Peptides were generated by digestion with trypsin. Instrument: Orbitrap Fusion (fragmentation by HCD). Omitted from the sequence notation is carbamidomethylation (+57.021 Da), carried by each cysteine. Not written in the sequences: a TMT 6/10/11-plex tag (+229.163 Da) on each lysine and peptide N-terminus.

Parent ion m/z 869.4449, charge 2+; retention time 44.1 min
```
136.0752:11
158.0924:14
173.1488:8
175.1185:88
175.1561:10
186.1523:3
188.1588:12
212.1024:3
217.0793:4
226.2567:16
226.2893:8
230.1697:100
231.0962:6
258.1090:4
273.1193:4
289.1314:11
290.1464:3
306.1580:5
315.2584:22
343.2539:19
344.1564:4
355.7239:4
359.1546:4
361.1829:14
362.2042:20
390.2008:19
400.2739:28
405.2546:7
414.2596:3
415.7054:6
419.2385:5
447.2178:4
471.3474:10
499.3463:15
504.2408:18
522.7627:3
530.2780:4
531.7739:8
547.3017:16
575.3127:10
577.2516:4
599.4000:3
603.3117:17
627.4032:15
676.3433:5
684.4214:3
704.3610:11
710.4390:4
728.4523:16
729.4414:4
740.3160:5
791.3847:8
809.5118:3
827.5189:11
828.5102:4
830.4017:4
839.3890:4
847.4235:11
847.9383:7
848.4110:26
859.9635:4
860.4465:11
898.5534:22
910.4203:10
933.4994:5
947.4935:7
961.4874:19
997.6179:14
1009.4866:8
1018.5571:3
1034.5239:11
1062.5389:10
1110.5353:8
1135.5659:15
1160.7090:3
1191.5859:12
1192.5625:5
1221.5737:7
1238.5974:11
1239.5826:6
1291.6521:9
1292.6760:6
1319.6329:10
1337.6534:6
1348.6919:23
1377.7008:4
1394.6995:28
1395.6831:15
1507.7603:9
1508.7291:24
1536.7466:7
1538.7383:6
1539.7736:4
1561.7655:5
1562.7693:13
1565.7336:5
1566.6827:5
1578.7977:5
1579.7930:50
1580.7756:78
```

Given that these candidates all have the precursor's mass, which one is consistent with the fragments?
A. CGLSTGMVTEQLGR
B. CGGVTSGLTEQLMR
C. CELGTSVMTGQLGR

B: CGGVTSGLTEQLMR. Matching the b and y ions to the spectrum gives 6 for A, 21 for B and 3 for C.

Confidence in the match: 99%
Identified fragments: y1-NH3 at 158.0924, y1 at 175.1185, cleaved tag at 230.1697, y2-NH3 at 289.1314, y2 at 306.1580, internal TEQ at 359.1546, a1 at 362.2042, b1 at 390.2008, y3 at 419.2385, b2 at 447.2178, b3 at 504.2408, y4-NH3 at 530.2780, y4 at 547.3017, a4 at 575.3127, b4 at 603.3117, y5 at 676.3433, b5 at 704.3610, b6 at 791.3847, b7-H2O at 830.4017, b7 at 848.4110, precursor-H2O++ at 860.4465, a8 at 933.4994, y8 at 947.4935, b8 at 961.4874, y9 at 1034.5239, b9 at 1062.5389, y10 at 1135.5659, b10 at 1191.5859, y12 at 1291.6521, b11 at 1319.6329, y13 at 1348.6919